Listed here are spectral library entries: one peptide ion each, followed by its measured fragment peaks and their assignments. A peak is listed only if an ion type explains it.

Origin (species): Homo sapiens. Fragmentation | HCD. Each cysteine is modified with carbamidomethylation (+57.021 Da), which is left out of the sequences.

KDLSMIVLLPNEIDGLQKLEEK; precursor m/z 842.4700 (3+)
129.103; 48.6 (y_1-H2O)
147.113; 20.7 (y_1)
201.124; 8.0 (int(LS))
212.103; 17.1 (int(PN))
213.160; 15.2 (int(IV))
217.137; 16.9 (int(MI-CO))
226.119; 7.8 (b_2-H2O)
244.129; 7.1 (b_2)
245.132; 7.9 (int(MI))
258.145; 14.3 (y_2-H2O)
276.156; 17.9 (y_2)
341.148; 34.2 (int(PNE))
357.214; 7.3 (b_3)
472.775; 24.1 (y_8 2+)
575.288; 19.4 (b_5)
646.374; 7.3 (y_5)
688.369; 32.3 (b_6)
747.896; 7.6 (y_13-H2O 2+)
748.386; 20.0 (y_13-NH3 2+)
756.902; 100.0 (y_13 2+)
787.440; 61.6 (b_7)
813.446; 26.9 (y_14 2+)
836.795; 8.4 (parent-NH3 3+)
869.978; 14.5 (y_15 2+)
900.526; 50.5 (b_8)
919.517; 16.4 (y_16 2+)
944.547; 31.0 (y_8)
976.046; 16.6 (y_17 2+)
1013.608; 72.4 (b_9)
1059.570; 53.4 (y_9)
1172.650; 7.5 (y_10)
1512.795; 56.5 (y_13)
Probability: 99%

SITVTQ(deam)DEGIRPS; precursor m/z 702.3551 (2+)
173.129; 78.9 (a_2)
183.114; 1.5 (b_2-H2O)
201.124; 44.0 (b_2)
203.103; 17.7 (y_2)
231.098; 1.6 (int(TQ(deam)))
284.161; 36.3 (b_3-H2O)
302.172; 28.9 (b_3)
346.125; 4.1 (int(TQ(deam)D))
359.204; 25.7 (y_3)
373.244; 1.7 (a_4)
383.229; 19.7 (b_4-H2O)
401.239; 2.7 (b_4)
472.288; 3.6 (y_4)
484.278; 3.2 (b_5-H2O)
502.293; 1.5 (b_5)
529.310; 19.8 (y_5)
593.292; 4.9 (y_11-H2O 2+)
593.792; 4.9 (y_11-H2O 2+ M+1)
640.341; 1.8 (y_6-H2O)
658.354; 18.8 (y_6)
693.353; 3.3 (parent-H2O 2+)
693.852; 3.6 (parent-H2O 2+ M+1)
773.379; 27.7 (y_7)
902.423; 31.1 (y_8)
985.455; 3.5 (y_9-H2O)
1003.471; 100.0 (y_9)
1102.542; 26.2 (y_10)
1201.615; 11.3 (b_11)
1203.589; 46.6 (y_11)
Probability: 99%

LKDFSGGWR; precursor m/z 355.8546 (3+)
84.081; 22.6 (K-NH3 immonium)
86.097; 60.8 (L/I immonium)
87.056; 2.6 (int(GG-CO))
115.051; 3.2 (int(GG))
117.066; 4.7 (int(SG-CO))
120.081; 100.0 (F immonium)
145.061; 6.5 (int(SG))
159.092; 3.3 (W immonium)
172.590; 2.1 (y_2-NH3 2+)
175.119; 12.6 (y_1)
209.614; 5.7 (y_3 2+)
217.098; 7.7 (int(FS-H2O))
235.107; 4.9 (int(FS))
238.124; 2.1 (y_4 2+)
242.187; 2.3 (b_2)
244.131; 2.8 (b_4-NH3 2+)
361.198; 14.1 (y_2)
418.220; 16.8 (y_3)
458.216; 2.1 (y_4-NH3)
467.730; 2.9 (y_8-H2O 2+)
475.242; 41.6 (y_4)
476.736; 11.3 (y_8 2+)
544.263; 2.4 (y_5-H2O)
562.273; 7.0 (y_5)
709.344; 3.2 (y_6)
824.366; 4.8 (y_7)
Probability: 99%

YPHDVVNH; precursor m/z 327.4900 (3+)
110.071; 32.2 (H immonium)
136.075; 100.0 (Y immonium)
156.076; 35.3 (y_1)
252.108; 6.0 (y_2-H2O)
253.092; 18.2 (y_2-NH3)
270.117; 14.1 (y_2)
350.144; 8.2 (int(PHD))
360.673; 40.9 (y_6 2+)
369.188; 10.9 (y_3)
398.182; 2.5 (b_3)
400.195; 8.4 (y_7-H2O 2+)
400.687; 9.9 (y_7-NH3 2+)
409.199; 25.3 (y_7 2+)
449.210; 7.4 (int(PHDV))
451.227; 2.7 (y_4-NH3)
468.257; 3.1 (y_4)
513.204; 3.4 (b_4)
565.270; 6.3 (y_5-H2O)
566.259; 10.4 (y_5-NH3)
583.278; 20.6 (y_5)
662.327; 2.6 (int(PHDVVN))
720.340; 5.8 (y_6)
Probability: 99%